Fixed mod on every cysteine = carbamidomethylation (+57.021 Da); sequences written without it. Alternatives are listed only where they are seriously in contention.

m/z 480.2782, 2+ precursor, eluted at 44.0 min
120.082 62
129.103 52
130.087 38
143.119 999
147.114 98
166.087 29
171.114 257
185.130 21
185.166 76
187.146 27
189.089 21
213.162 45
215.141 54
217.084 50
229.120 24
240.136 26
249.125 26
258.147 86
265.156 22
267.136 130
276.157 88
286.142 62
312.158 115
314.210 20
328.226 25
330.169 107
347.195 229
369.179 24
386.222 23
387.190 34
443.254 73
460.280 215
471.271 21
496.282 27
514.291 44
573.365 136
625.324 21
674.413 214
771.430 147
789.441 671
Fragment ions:
y1 147.114
y2 276.157
y3 347.195
y4 460.280
y5 573.365
y6 674.413
y7 789.441
b2 171.114
b3 286.142
b4 387.190
y1-H2O 129.103
y1-NH3 130.087
y3-NH3 330.169
y4-NH3 443.254
y7-H2O 771.430
y7-H2O++ 386.222
b4-H2O 369.179
a2 143.119
a3 258.147
parent-H2O++ 471.271
LA internal 185.130
TL-CO internal 187.146
DT-CO internal 189.089
TL internal 215.141
DT internal 217.084
LD internal 229.120
TLL internal 328.226
Proposed peptide: GLDTLLAQ[+0.9840]K (99%)
Mods: deamidation on Q8; Mass error: +8.7 ppm; Share of listed intensity explained: 86%; Bond coverage: 7 of 8; Source protein: PRAME family member 17 (PRAMEF17, Q5VTA0); Position in protein: 84-92

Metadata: Species of origin: Homo sapiens. Peptides were produced with trypsin as the protease. Precursor fragmentation: HCD.